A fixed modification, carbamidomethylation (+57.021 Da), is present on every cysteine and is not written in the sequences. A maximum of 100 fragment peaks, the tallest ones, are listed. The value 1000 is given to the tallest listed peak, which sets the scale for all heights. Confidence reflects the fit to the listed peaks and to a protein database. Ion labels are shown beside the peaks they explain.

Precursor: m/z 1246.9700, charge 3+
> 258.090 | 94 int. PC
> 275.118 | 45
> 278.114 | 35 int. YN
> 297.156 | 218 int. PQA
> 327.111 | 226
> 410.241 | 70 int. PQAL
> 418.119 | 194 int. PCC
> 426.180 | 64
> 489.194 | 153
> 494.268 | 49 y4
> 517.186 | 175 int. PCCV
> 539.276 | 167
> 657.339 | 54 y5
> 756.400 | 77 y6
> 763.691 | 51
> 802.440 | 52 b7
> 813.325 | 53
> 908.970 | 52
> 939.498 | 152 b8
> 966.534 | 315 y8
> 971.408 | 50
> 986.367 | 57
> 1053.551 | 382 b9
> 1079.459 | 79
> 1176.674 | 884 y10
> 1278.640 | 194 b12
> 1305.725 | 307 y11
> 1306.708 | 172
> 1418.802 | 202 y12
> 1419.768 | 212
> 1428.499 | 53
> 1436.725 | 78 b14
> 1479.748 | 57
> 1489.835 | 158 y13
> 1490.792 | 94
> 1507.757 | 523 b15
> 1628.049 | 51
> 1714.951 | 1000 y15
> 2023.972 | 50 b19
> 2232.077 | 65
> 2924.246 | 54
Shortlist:
  VLALYNQHNPGASAAPCCVPQALEPLPIVYYVGR picked at isotope +1 | 0.90
Modified residues: only the fixed ones
Calculated mass: 3736.8858 Da
Matched intensity: 75%
Source protein: Transforming growth factor beta-1 proprotein (TGFB1, P01137)
Protein positions: 339-372
Species: Homo sapiens
Measured neutral mass: 3737.888 Da (M+1 peak)
Stretches of unproven order: V1-Q7, P10-A12, S13-A14, P16-V19, P20-Q21, P25-L26, P27-I28, Y31-R34

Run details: Sample source (organism): Homo sapiens. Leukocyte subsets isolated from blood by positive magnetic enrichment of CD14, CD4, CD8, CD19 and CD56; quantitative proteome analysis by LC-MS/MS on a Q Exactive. Proteins were proteolysed with trypsin. Fragmentation: HCD.